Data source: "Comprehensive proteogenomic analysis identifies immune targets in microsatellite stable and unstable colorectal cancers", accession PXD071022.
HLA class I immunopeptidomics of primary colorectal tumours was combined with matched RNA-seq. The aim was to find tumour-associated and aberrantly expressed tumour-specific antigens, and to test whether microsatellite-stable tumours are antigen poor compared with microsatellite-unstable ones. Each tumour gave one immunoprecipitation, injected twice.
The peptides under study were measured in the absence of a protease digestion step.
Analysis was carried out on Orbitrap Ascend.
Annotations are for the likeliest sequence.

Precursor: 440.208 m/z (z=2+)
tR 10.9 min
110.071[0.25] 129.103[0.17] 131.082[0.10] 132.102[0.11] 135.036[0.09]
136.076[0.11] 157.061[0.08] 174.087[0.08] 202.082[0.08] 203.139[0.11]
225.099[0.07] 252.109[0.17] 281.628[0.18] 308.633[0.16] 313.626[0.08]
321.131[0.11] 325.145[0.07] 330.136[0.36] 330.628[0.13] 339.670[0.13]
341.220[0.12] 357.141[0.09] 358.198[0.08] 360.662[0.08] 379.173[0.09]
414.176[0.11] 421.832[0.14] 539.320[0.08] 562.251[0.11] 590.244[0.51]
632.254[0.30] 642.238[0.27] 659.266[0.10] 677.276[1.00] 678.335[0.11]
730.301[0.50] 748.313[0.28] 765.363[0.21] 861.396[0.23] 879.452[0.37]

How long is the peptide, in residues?
Residue count: 8.

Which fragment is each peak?
m/z 110.071: immonium H
m/z 132.102: y1
m/z 174.087: a2
m/z 202.082: b2
m/z 203.139: y2
m/z 225.099: internal-SH
m/z 252.109: internal-HN
m/z 321.131: b3-H2O
m/z 330.136: b6-H2O^2+
m/z 330.628: b6-NH3^2+
m/z 339.670: y6^2+
m/z 562.251: a5
m/z 590.244: b5
m/z 659.266: b6-H2O
m/z 677.276: b6
m/z 678.335: y6
m/z 730.301: b7-H2O
m/z 748.313: b7
m/z 765.363: y7

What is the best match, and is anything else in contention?
NSHNHSAL (0.95)

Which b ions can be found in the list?
b2, b5, b6 and b7.

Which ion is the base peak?
Ion: b6. m/z: 677.276. Corresponds to the first 6 residues (NSHNHS), charge 1+.

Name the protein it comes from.
WW domain-containing adapter protein with coiled-coil (WAC, Q9BTA9), residues 100 to 107.

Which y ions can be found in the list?
y1, y2, y6 and y7.